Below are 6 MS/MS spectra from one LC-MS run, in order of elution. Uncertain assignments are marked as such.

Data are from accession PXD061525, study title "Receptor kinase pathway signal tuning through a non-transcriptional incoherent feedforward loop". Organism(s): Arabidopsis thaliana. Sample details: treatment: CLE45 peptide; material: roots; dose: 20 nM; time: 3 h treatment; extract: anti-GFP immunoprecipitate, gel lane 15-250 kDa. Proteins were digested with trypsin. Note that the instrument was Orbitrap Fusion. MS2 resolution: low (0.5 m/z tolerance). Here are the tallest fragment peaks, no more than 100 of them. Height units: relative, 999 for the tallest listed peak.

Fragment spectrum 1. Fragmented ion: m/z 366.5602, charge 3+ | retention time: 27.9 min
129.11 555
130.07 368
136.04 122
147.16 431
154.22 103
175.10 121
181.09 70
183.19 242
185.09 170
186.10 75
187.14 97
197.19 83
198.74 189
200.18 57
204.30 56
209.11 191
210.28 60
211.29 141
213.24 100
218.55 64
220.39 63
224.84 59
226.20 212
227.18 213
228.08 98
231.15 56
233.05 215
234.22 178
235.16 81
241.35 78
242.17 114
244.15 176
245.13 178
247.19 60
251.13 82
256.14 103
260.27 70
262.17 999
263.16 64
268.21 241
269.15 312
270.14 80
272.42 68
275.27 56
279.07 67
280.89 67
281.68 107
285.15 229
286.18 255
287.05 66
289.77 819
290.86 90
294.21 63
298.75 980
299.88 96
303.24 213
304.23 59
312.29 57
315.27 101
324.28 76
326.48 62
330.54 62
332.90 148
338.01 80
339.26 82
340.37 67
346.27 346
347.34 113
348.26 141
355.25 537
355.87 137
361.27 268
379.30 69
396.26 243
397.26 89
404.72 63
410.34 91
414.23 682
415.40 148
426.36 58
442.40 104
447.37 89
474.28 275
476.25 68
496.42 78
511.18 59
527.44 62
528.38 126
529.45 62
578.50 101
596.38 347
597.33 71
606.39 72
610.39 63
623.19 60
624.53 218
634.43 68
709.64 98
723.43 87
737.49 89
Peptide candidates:
- ERKPILVDK	0.90
Theoretical neutral mass: 1096.6604 Da
Intensity explained: 31%
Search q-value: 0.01
What each peak is: {"y1-H2O": 129.11, "y1": 147.16, "y2-H2O": 244.15, "y2-NH3": 245.13, "b4(2+)": 256.14, "y2": 262.17, "b2-H2O": 268.21, "b2-NH3": 269.15, "b2": 286.18, "y5(2+)": 294.21, "y3": 361.27, "b3-H2O": 396.26, "b3": 414.23, "b3 13C": 415.40, "y4": 474.28, "b5-H2O": 606.39, "b6": 737.49}

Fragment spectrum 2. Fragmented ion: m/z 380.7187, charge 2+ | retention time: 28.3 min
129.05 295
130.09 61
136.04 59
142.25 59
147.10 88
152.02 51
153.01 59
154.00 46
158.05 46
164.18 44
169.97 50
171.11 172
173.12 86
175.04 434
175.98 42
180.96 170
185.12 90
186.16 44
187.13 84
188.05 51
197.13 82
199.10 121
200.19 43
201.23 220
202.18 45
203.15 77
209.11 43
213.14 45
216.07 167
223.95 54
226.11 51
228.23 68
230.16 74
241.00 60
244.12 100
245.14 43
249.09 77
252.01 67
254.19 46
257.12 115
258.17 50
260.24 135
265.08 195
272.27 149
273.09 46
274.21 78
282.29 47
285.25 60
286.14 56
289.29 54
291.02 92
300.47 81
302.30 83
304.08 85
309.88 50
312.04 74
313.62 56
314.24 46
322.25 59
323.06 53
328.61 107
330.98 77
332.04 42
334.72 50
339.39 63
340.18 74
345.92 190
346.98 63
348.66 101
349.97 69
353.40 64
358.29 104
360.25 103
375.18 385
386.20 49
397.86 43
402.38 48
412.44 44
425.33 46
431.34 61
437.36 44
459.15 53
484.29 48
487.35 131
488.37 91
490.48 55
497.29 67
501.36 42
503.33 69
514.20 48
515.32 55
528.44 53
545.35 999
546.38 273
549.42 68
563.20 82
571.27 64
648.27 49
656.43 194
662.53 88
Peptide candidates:
- SQGITVR	0.75
What each peak is: {"y1": 175.04, "b2-NH3": 199.10, "b2": 216.07, "y2-NH3": 257.12, "y2": 274.21, "y3-NH3 or a4": 358.29, "y3": 375.18, "b4": 386.20, "b5": 487.35, "y5": 545.35, "y5 13C": 546.38}

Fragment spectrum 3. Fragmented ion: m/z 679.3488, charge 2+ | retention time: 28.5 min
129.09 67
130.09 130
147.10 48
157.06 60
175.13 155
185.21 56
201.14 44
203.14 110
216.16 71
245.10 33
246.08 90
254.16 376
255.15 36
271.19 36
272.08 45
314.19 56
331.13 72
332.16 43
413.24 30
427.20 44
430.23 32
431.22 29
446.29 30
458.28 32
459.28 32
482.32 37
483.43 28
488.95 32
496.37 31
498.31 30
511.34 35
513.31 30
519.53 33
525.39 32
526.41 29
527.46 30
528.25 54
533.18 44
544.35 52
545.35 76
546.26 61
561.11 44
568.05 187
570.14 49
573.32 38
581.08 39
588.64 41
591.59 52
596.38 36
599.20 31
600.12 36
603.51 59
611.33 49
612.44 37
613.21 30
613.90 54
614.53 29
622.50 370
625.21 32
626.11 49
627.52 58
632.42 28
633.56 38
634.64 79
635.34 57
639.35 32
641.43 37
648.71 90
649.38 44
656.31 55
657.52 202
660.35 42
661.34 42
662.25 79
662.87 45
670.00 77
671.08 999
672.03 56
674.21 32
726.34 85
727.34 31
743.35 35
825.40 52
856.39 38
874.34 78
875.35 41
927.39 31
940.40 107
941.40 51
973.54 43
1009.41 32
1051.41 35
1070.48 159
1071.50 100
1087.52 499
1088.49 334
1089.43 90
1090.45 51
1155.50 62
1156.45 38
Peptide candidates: no confident match

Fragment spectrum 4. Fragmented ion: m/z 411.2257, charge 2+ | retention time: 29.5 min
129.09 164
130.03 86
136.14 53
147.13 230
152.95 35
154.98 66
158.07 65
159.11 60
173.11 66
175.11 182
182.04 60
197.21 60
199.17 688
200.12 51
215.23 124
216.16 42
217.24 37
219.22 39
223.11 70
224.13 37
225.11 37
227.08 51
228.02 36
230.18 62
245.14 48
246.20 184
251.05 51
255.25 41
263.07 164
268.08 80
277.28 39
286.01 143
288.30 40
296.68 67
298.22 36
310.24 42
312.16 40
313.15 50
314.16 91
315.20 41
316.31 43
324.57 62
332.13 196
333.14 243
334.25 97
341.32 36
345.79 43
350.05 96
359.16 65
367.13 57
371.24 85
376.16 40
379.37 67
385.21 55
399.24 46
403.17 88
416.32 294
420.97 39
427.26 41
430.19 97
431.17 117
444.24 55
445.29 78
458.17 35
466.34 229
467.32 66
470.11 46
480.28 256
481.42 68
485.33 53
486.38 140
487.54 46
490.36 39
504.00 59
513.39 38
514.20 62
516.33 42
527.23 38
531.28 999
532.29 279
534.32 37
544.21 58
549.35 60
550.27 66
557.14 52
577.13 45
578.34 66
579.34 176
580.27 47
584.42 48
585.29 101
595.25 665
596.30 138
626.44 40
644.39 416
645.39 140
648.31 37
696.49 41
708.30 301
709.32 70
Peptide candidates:
- LIDM[Oxidation]SVK	0.95
Theoretical neutral mass: 820.4364 Da
Intensity explained: 29%
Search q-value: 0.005
What each peak is: {"y1-H2O": 129.09, "y1": 147.13, "a2": 199.17, "b2": 227.08, "y2": 246.20, "a3": 314.16, "y3": 333.14, "y4": 480.28, "y4 13C": 481.42, "y5": 595.25, "y5 13C": 596.30, "y6": 708.30, "y6 13C": 709.32}

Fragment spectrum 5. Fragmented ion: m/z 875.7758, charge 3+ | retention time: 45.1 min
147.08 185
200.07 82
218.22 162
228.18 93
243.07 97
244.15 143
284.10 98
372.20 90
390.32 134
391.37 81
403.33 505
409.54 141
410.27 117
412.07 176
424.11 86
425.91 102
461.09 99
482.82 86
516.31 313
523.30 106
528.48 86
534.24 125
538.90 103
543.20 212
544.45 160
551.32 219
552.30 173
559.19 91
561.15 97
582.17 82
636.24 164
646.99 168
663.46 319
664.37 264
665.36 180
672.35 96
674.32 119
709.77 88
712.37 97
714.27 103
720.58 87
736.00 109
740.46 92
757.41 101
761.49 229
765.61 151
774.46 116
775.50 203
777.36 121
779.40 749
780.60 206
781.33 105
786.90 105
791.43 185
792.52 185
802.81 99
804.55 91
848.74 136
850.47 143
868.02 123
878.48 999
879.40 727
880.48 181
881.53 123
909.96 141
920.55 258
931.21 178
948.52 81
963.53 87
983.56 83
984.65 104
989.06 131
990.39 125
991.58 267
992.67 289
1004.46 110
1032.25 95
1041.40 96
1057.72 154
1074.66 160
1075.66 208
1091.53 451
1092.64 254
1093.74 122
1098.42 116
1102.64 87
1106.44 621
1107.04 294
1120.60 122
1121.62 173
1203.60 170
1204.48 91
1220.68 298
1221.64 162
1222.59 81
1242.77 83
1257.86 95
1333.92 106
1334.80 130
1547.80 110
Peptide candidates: no confident match

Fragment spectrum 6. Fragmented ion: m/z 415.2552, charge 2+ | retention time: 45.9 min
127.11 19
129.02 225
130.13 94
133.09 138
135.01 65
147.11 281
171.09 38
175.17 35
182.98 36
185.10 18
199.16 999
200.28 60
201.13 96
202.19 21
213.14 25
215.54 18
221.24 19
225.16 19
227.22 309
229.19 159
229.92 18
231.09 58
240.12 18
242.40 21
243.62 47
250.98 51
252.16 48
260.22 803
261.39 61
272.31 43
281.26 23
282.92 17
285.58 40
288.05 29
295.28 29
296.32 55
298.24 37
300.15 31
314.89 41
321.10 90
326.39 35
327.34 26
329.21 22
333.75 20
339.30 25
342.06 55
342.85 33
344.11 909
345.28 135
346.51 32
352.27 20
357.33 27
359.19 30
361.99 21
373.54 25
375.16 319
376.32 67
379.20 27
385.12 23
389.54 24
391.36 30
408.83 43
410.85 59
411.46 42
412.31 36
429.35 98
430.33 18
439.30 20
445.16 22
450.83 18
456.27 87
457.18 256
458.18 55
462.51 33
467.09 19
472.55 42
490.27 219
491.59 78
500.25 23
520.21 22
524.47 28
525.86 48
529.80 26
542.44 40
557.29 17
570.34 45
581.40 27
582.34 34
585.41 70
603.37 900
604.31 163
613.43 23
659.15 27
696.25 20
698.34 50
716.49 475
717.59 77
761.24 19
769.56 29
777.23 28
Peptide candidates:
- LLLDDLK	0.65
- LLIDDLK	0.30
Mass alone cannot separate the I and L versions.
What each peak is (first sequence): {"y1": 147.11, "a2": 199.16, "b2": 227.22, "y2": 260.22, "y3": 375.16, "y3 13C": 376.32, "y4": 490.27, "b5": 570.34, "y5": 603.37, "y5 13C": 604.31, "y6": 716.49, "y6 13C": 717.59}